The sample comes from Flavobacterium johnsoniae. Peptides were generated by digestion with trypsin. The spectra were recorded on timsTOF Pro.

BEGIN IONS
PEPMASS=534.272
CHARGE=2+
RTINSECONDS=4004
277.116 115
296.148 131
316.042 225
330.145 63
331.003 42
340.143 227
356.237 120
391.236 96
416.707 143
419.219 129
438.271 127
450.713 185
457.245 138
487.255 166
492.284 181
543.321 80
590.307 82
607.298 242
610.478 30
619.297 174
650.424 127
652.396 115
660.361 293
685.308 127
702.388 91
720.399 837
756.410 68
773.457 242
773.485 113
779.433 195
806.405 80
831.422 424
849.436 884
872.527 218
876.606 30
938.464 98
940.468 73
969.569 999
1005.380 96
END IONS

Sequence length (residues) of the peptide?
The peptide is 9 residues long.

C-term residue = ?
Lysine, i.e. K.

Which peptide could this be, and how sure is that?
{"AFELDTPFK": "99%"}

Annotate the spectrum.
  391.24 y3
  492.28 y4
  607.30 y5
  720.40 y6
  849.44 y7
  702.39 y6-18
  831.42 y7-18
  416.71 y7-17(2+)
  330.15 b3-18

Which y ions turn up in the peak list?
y3, y4, y5, y6 and y7.

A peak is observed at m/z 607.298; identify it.
The peak at m/z 607.298 is the ion y5, which here means the last 5 residues (DTPFK), charge 1+.

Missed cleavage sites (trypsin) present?
No missed sites.

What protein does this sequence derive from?
Beta-glucosidase (SAMN05444388_104193, A0A1M5MJ24), residues 802 to 810.